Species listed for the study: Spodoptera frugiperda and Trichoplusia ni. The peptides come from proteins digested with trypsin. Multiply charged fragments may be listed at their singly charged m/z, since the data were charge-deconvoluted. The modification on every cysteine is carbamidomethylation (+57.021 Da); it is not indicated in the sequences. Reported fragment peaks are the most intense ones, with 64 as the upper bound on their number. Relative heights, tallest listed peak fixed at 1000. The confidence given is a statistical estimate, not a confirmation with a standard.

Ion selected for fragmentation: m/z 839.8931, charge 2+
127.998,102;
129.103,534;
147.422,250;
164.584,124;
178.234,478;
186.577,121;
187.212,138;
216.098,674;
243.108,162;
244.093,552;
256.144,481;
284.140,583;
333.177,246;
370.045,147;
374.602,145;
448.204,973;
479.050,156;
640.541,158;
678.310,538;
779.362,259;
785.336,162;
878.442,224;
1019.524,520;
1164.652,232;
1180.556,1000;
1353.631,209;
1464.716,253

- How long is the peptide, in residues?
  It has 15 residues.

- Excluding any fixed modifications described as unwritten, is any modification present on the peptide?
  Yes. Mods: deamidation on N12.

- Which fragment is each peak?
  {"333.177": "y3 +GEK", "448.204": "y4 +N[Deamidated]", "678.310": "y6 +MV", "779.362": "y7 +T", "1180.556": "y11", "216.098": "b2 +TN", "129.103": "y1-H2O", "256.144": "PW-CO internal", "284.140": "PW internal"}

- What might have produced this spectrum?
  TNPWSNTVTMVN[Deamidated]GEK
Est. probability: 0.99

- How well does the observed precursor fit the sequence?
  With a calculated m/z of 839.8907, the error comes to +2.9 ppm.

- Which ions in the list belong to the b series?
  b2.

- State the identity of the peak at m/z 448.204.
  The ion y4 gives the peak at m/z 448.204; it corresponds to the last 4 residues (NGEK), charge 1+.